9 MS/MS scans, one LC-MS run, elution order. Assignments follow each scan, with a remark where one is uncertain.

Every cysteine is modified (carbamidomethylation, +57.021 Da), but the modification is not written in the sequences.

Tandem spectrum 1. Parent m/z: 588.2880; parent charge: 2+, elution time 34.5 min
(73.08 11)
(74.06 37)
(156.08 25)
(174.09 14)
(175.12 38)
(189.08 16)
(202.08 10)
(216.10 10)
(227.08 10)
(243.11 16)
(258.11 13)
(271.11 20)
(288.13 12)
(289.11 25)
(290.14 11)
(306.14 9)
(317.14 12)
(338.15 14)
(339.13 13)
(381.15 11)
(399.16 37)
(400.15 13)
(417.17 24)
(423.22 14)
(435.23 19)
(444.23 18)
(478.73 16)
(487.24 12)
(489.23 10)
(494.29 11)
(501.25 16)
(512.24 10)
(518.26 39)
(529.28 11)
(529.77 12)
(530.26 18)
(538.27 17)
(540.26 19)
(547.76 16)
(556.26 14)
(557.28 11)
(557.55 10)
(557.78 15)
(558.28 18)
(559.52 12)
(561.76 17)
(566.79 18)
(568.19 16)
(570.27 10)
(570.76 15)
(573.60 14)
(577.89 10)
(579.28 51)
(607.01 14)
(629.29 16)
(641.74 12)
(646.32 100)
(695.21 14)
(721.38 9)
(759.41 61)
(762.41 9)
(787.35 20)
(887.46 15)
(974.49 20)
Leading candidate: [Carbamyl]-GTSQLQEVDR
Confidence: 0.90
Close rivals: none
Chemical formula: C46H78N16O20
Fragment matches: y5 = 646.32; y6 = 759.41; prec-H2O++ = 579.28; y4 = 518.26; y1 = 175.12; b4-H2O = 399.16; b3 = 289.11; b4 = 417.17; b7 = 787.35; y8 = 974.49; b3-H2O = 271.11; y7-H2O++ = 435.23; y7++ = 444.23; b5 = 530.26; y9++ = 538.27; y5-NH3 = 629.29; y7 = 887.46; a2 = 174.09; b4-NH3 = 400.15; int. QE = 258.11; y9-NH3++ = 529.77; int. TSQ = 317.14; y9-H2O++ = 529.28; y2 = 290.14; b5-H2O = 512.24; int. SQ = 216.10; b2 = 202.08

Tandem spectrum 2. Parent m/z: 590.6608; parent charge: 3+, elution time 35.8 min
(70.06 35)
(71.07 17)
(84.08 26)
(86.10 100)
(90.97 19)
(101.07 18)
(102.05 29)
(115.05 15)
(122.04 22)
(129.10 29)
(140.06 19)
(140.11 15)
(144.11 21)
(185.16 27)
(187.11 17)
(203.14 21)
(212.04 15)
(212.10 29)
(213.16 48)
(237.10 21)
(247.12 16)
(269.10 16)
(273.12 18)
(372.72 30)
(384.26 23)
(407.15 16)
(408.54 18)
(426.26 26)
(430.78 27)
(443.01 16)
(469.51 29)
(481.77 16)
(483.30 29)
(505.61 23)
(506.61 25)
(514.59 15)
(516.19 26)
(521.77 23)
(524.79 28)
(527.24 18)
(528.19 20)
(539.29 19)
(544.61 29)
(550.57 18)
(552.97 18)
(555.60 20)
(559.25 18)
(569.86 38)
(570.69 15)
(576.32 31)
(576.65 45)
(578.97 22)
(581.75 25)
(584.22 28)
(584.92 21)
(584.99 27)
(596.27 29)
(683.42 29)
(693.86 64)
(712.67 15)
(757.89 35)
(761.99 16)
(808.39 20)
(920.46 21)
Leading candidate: unidentified

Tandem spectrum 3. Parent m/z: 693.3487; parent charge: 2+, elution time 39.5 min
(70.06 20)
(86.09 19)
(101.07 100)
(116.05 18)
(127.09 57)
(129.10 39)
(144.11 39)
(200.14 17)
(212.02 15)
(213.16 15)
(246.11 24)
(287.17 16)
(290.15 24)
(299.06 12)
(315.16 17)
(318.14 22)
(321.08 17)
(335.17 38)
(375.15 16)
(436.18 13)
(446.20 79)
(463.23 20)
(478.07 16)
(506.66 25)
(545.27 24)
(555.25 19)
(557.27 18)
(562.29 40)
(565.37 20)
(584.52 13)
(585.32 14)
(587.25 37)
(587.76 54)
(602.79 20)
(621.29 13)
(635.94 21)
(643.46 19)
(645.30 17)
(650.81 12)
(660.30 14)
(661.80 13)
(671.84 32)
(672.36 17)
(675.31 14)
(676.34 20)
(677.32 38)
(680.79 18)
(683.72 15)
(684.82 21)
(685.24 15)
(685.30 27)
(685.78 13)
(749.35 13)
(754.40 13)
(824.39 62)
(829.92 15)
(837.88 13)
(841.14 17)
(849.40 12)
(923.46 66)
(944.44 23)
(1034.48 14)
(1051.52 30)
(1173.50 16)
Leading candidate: K[Carbamyl]YQVFGEQSTR
Confidence: 0.40
Close rivals: none
Fragment matches: imm. Q = 101.07; b3-NH3 = 446.20; y8 = 923.46; y7 = 824.39; b4 = 562.29; a1 = 144.11; y6 = 677.32; b2 = 335.17; y9 = 1051.52; b4-NH3 = 545.27; b2-NH3 = 318.14; prec-NH3++ = 684.82; b3 = 463.23; y6-NH3 = 660.30; y9-NH3 = 1034.48; b6-NH3 = 749.35

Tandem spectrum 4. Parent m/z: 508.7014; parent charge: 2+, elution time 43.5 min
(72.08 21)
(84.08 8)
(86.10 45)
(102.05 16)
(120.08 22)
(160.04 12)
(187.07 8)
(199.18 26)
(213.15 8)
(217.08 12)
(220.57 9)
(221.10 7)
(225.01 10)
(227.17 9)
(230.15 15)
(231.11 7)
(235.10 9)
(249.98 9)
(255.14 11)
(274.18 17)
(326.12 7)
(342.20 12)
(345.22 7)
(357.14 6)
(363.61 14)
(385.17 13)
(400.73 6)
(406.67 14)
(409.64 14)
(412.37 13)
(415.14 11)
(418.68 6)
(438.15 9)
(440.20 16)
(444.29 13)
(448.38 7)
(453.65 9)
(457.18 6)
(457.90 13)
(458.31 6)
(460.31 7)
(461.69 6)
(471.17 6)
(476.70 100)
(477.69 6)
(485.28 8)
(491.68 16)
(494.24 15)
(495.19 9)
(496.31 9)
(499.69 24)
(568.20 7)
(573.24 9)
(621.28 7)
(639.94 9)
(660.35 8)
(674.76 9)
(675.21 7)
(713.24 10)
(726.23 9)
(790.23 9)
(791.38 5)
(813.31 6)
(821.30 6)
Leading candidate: none found

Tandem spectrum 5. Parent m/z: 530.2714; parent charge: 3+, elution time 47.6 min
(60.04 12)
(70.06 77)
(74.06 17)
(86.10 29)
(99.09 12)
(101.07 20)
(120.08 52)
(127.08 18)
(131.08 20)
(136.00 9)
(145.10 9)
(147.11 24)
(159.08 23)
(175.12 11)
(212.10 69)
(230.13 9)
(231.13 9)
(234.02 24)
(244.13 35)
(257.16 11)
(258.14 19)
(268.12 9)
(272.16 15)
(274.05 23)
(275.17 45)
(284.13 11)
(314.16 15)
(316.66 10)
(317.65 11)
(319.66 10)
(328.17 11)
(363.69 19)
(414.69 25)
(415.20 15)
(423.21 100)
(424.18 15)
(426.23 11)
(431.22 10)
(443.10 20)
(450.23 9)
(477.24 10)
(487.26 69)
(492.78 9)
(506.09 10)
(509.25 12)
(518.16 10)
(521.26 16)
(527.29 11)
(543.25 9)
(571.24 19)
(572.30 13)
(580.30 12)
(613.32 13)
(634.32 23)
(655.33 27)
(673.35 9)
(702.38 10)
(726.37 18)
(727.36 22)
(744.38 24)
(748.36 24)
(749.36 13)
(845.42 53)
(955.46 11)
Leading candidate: SALK[Carbamyl]ETAPNFPDQK
Confidence: 0.85
Close rivals: none
Chemical formula: C69H109N19O24
Fragment matches: y7++ = 423.21; imm. P = 70.06; y4 = 487.26; int. PN = 212.10; y7 = 845.42; imm. F = 120.08; y2 = 275.17; y4++ = 244.13; imm. L/I = 86.10; b6-H2O = 655.33; y6 = 748.36; b7 = 744.38; y1 = 147.11; y5 = 634.32; b7-NH3 = 727.36; imm. Q = 101.07; b7-H2O++ = 363.69; b7-H2O = 726.37; b3 = 272.16; b5 = 572.30; y9++ = 509.25; b6-H2O++ = 328.17; y2-H2O = 257.16; b4-NH3 = 426.23; b6 = 673.35; y8-NH3++ = 450.23

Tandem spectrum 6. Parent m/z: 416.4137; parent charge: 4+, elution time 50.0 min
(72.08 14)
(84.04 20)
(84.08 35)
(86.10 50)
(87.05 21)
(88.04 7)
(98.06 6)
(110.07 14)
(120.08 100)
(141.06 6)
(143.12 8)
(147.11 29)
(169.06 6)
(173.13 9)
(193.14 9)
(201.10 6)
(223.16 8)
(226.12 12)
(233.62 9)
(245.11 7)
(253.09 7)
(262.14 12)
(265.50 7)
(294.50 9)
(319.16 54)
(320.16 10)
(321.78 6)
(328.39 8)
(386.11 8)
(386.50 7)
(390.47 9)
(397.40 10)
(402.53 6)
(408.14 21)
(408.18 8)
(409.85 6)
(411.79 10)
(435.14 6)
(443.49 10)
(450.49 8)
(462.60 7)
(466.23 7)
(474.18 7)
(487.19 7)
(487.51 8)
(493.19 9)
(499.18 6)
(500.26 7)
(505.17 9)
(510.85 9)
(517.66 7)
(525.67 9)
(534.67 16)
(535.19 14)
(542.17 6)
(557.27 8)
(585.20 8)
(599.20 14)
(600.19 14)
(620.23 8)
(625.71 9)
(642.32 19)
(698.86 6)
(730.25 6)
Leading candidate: NALDHCGFDEFGDK, carrying a potassium ion in place of a proton (+37.956 Da) at an undetermined site
Confidence: 0.35
Close rivals: none
Fragment matches: imm. F = 120.08; y3 = 319.16; imm. L/I = 86.10; imm. K-NH3 = 84.08; y1 = 147.11; imm. E-H2O = 84.04; b9++ = 534.67; b10++ = 599.20; y2 = 262.14; y12+++ = 493.19; y4++ = 233.62; b9-H2O++ = 525.67; y2-NH3 = 245.11; y4 = 466.23; imm. D = 88.04; b2-NH3 = 169.06; y12-H2O++ = 730.25

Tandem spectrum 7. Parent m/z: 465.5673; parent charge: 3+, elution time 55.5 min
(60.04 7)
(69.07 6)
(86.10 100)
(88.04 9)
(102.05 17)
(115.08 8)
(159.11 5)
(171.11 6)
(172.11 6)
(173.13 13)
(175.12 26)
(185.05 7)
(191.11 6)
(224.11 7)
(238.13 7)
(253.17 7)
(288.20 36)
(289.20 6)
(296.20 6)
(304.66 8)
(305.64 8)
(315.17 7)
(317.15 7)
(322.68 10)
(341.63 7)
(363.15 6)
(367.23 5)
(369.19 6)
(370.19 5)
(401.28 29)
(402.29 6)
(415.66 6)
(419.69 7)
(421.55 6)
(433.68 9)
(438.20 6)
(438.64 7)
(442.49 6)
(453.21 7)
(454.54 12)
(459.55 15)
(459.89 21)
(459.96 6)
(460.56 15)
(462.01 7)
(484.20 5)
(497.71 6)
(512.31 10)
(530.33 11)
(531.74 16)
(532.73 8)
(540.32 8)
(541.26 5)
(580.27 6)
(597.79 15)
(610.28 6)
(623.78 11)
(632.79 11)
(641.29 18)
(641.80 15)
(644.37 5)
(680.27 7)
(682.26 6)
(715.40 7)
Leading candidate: LSNLDDANEIIR with a sodium ion in place of a proton (+21.982 Da) (unlocalised)
Confidence: 0.90
Close rivals: none
Fragment matches: imm. L/I = 86.10; y2 = 288.20; y3 = 401.28; y1 = 175.12; prec-NH3+++ = 459.89; y11++ = 641.29; imm. E = 102.05; y10++ = 597.79; prec-H2O+++ = 459.55; a2 = 173.13; y11-NH3++ = 632.79; y4 = 530.33; y5++ = 322.68; y4-H2O = 512.31; imm. D = 88.04; b6 = 680.27; y6 = 715.40; b3 = 315.17; imm. S = 60.04; y5 = 644.37

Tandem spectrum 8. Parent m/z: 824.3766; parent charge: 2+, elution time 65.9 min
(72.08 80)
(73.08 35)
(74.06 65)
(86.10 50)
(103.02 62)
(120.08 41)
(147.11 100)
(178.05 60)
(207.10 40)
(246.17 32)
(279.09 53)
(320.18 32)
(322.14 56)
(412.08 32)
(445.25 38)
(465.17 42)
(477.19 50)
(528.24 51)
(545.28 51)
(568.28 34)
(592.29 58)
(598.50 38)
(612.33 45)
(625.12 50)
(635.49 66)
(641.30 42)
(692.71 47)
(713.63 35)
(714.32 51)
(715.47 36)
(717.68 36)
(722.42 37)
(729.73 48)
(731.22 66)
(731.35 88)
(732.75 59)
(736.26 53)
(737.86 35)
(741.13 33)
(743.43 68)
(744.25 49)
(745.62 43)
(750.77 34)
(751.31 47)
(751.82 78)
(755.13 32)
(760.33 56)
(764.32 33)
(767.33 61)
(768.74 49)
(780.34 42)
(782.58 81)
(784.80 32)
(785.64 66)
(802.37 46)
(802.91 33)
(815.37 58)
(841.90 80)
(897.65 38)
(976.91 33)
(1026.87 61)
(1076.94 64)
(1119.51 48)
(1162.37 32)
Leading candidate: no peptide assigned

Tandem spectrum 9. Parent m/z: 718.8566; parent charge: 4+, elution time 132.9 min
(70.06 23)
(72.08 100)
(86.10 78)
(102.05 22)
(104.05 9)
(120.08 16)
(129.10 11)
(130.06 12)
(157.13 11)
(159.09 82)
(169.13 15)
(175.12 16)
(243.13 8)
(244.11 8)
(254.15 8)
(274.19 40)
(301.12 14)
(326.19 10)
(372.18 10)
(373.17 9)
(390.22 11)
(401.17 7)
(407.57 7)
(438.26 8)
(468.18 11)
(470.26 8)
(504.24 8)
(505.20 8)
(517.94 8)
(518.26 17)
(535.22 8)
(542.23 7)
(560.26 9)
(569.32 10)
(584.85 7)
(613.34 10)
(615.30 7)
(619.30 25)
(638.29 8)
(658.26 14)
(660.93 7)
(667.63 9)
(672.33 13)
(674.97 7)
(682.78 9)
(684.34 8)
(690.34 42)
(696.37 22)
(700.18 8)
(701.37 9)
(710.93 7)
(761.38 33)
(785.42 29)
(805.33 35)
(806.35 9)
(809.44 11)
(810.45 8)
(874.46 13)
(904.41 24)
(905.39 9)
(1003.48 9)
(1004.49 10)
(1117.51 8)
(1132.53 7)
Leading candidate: N[Deamidated]GDIDAAFVVGGWPVGAIEELAATEDVR
Confidence: 0.95
Close rivals: none
Chemical formula: C127H194N32O44
Fragment matches: imm. V = 72.08; imm. W = 159.09; imm. L/I = 86.10; y6 = 690.34; y2 = 274.19; b8 = 805.33; y7 = 761.38; y15++ = 785.42; y5 = 619.30; b9 = 904.41; imm. P = 70.06; imm. E = 102.05; y4 = 518.26; y1 = 175.12; imm. F = 120.08; b7 = 658.26; y6-H2O = 672.33; y8 = 874.46; b10 isotope = 1004.49; y3-NH3 = 372.18; b10 = 1003.48; int. GW = 244.11; int. PVG = 254.15; b12 = 1117.51; b4 = 401.17; y10 = 1132.53

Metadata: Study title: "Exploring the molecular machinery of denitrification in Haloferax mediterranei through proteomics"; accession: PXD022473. Source species: Haloferax mediterranei ATCC 33500. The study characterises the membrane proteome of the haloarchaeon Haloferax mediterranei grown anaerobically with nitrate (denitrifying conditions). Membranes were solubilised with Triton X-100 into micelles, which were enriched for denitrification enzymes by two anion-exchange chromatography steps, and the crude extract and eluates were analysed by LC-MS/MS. Experimental condition: strain: R-4 (ATCC 33500); material: membrane fraction (detergent micelles); genotype: wild type; treatment: anaerobic with 50 mM nitrate (denitrifying); time: 6 days anaerobic incubation; medium: 20% salt water with 0.5% yeast extract; extract: Triton X-100 solubilised membrane proteins; method: reversed-phase peptide LC, positive ESI QTOF, Auto MS/MS. Protein cleavage by trypsin. Fragmentation mode: CID.